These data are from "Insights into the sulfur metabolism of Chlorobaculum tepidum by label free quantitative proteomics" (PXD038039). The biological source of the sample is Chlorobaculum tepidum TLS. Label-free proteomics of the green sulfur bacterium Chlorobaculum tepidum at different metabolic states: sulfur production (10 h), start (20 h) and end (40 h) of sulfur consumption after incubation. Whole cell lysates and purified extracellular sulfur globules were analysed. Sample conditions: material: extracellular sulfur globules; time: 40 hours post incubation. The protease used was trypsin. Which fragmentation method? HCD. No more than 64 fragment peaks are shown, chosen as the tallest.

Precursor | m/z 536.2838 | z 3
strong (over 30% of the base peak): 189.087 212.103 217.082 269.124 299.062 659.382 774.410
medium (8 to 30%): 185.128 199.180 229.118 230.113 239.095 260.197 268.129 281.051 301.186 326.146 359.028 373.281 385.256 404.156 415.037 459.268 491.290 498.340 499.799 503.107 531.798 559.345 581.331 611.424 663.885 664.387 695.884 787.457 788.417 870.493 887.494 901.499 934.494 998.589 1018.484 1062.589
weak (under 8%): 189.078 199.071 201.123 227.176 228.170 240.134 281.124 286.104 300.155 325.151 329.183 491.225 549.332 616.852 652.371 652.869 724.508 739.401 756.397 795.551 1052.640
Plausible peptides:
1. SESAAVKM(ox)DIADLLK, probability 99%
Mods: oxidation on M8
Share of listed intensity explained: 46%
Bond coverage: 10 of 14
Source protein: Transcription termination/antitermination protein NusA (nusA, Q8KFT2)
Location: 35-49
Species: Chlorobaculum tepidum
Measured neutral mass: 1605.830 Da
What each peak is: 189.087: a2+ | 199.071: b2-H2O+ | 212.103: SAA-H2O internal | 217.082: b2+ | 230.113: SAA internal | 260.197: y2+ | 286.104: b3-H2O+ | 300.155: DIA internal | 329.183: SAAV internal | 373.281: y3+ | 499.799: y9-CH4SO++ | 531.798: y9++ | 549.332: y10-CH4SO++ | 559.345: y5+ | 581.331: y10++ | 616.852: y11++ | 652.371: y12++ | 652.869: y12++ isotope | 663.885: y13-CH4SO++ | 664.387: y13-CH4SO++ isotope | 695.884: y13++ | 787.457: y7+ | 870.493: y8-CH4SO+ | 934.494: y8+ | 998.589: y9-CH4SO+ | 1062.589: y9+
Further peaks fit a co-eluting peptide: LLAQKEQALIIPIR, charge 3, m/z 536.01; its peaks: 227.176: b2+ | 385.256: y3+ | 498.340: y4+ | 611.424: y5+ | 724.508: y6+ | 795.551: y7+